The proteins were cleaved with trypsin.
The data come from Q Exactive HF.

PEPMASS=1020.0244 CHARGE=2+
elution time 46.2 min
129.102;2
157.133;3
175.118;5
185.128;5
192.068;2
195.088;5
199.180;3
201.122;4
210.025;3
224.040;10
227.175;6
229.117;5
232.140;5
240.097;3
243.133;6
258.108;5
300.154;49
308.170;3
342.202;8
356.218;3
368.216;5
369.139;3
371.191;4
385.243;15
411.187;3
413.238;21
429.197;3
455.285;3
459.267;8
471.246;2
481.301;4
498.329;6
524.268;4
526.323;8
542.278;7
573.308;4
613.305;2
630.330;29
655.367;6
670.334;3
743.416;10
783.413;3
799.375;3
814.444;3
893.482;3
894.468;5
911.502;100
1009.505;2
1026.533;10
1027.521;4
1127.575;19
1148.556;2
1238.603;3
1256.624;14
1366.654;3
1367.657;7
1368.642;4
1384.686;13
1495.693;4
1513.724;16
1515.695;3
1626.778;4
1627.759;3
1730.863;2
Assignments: a2 at 157.133 | y1 at 175.118 | b2 at 185.128 | int. LL-CO at 199.180 | int. DL-CO at 201.122 | int. LL at 227.175 | int. DL at 229.117 | y2 at 232.140 | int. EQ-H2O at 240.097 | int. LE at 243.133 | int. EQ at 258.108 | b3 at 300.154 | int. DLL at 342.202 | int. LLE at 356.218 | int. LEQ at 371.191 | a4 at 385.243 | b4 at 413.238 | y5 at 459.267 | int. DLLE at 471.246 | a5 at 498.329 | b5 at 526.323 | y6 at 573.308 | y7-NH3 at 613.305 | y7 at 630.330 | b6 at 655.367 | y8 at 743.416 | b7 at 783.413 | y9 at 814.444 | y10 at 911.502 | y11-NH3 at 1009.505 | y11 at 1026.533 | y12 at 1127.575 | y13-H2O at 1238.603 | y13 at 1256.624 | y14-H2O at 1366.654 | y14-NH3 at 1367.657 | y14 at 1384.686 | y15-H2O at 1495.693 | y15 at 1513.724
Candidate peptides:
* LADLLEQETDPALGNGGLGR (confidence 0.99)
Mods: none; Theoretical neutral mass: 2038.0331 Da; Precursor neutral mass: 2038.034 Da